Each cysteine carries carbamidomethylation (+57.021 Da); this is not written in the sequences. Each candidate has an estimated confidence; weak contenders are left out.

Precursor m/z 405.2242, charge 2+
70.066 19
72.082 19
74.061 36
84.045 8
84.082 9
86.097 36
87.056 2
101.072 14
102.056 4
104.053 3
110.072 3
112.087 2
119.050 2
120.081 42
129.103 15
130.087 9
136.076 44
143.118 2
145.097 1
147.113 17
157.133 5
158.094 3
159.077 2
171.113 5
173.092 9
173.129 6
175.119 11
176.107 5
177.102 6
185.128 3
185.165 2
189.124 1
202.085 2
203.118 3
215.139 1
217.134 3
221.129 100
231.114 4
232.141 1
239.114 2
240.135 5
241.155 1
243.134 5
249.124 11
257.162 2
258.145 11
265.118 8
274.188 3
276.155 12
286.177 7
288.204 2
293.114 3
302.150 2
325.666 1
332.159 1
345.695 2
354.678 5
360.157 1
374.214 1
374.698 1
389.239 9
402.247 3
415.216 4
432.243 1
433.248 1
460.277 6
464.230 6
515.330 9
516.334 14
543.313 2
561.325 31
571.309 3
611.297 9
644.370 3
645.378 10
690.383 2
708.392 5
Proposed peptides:
1. TFTALEK (99%)
Mass error: +1.0 ppm | Matched intensity: 61% | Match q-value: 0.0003 | Source protein: 3-dehydroquinate synthase (MXAN_3521, Q1D6K8) | Organism: Myxococcus xanthus | Measured neutral mass: 808.434 Da
Peak labels:
147.113 y1
276.155 y2
389.239 y3
460.277 y4
561.325 y5
708.392 y6
249.124 b2
129.103 y1-H2O
130.087 y1-NH3
258.145 y2-H2O
543.313 y5-H2O
690.383 y6-H2O
345.695 y6-H2O++
231.114 b2-H2O
332.159 b3-H2O
74.061 a1
221.129 a2
145.097 internal-TA-CO
157.133 internal-AL-CO
173.092 internal-TA
185.128 internal-AL
215.139 internal-LE-CO
243.134 internal-LE
286.177 internal-TAL
415.216 internal-TALE
433.248 internal-FTAL
84.045 imm E-H2O
84.082 imm K-NH3
86.097 imm L/I
102.056 imm E
120.081 imm F

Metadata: Organism(s): Myxococcus xanthus DK 1622. Conditions of this sample: strain: DK1622 derivative. The sample was digested using trypsin. MS instrument: Q Exactive.